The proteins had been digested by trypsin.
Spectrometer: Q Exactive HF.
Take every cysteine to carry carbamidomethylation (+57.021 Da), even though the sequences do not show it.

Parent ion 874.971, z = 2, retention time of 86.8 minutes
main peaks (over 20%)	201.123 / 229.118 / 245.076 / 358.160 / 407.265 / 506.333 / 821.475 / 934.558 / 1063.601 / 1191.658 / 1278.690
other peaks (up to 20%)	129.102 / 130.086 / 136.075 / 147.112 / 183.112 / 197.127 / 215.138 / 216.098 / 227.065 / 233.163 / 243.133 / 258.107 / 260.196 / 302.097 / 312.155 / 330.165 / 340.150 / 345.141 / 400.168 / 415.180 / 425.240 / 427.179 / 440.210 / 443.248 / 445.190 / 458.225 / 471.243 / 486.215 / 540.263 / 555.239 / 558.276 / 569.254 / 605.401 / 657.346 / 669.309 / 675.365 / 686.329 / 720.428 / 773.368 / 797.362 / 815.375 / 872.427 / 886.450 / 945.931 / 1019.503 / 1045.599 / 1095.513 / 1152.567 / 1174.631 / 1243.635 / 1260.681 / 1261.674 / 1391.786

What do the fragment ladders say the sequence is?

Taking the precursor at m/z 874.971 with its charge of 2+, we get a neutral mass of 1747.927 Da.

y series, read from the C-terminus, starting from water plus a proton (19.018):
y1 147.112: +128.094 = K
y2 260.196: +113.084 = L/I
y3 407.265: +147.069 = F
y4 506.333: +99.068 = V
y5 605.401: +99.068 = V
y6 720.428: +115.027 = D
y7 821.475: +101.047 = T
y8 934.558: +113.083 = L/I
y9 1063.601: +129.043 = E
y10 1191.658: +128.057 = Q
y11 1278.690: +87.032 = S
y12 1391.786: +113.096 = L/I
From the last y ion up to MH+: 357.15 = an unread stretch

b ladder, read from the N-terminal end, beginning with a proton (1.007):
b2 229.118: +228.111 = a gap (could be D + L/I, or E + V, or M + P, in either order)
b3 358.160: +129.042 = E
b4 471.243: +113.083 = L/I
b5 558.276: +87.033 = S
b6 686.329: +128.053 = Q
b7 815.375: +129.046 = E

So far the sequence reads (228.111 Da)ELSQELTDVVFLK, with masses in place of the unread parts. Each L may be isoleucine.

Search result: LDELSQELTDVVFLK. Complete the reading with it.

228.111 = LD (calculated 228.111)
The peptide's calculated mass is 1747.924 Da.

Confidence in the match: 99%
Fragment ions: 129.102 -> y(1)-18, 130.086 -> y(1)-17, 147.112 -> y(1), 197.127 -> int(LT-18), 201.123 -> a(2), 215.138 -> int(LT), 216.098 -> int(SQ), 227.065 -> int(DE-18), 229.118 -> b(2), 243.133 -> int(EL), 245.076 -> int(DE), 258.107 -> int(QE), 260.196 -> y(2), 330.165 -> a(3), 340.150 -> b(3)-18, 345.141 -> int(SQE), 358.160 -> b(3), 407.265 -> y(3), 443.248 -> a(4), 445.190 -> int(DELS), 458.225 -> int(ELSQ), 471.243 -> b(4), 506.333 -> y(4), 540.263 -> b(5)-18, 558.276 -> b(5), 605.401 -> y(5), 669.309 -> b(6)-17, 686.329 -> b(6), 720.428 -> y(6), 797.362 -> b(7)-18, 815.375 -> b(7), 821.475 -> y(7), 934.558 -> y(8), 1045.599 -> y(9)-18, 1063.601 -> y(9), 1174.631 -> y(10)-17, 1191.658 -> y(10), 1260.681 -> y(11)-18, 1261.674 -> y(11)-17, 1278.690 -> y(11), 1391.786 -> y(12)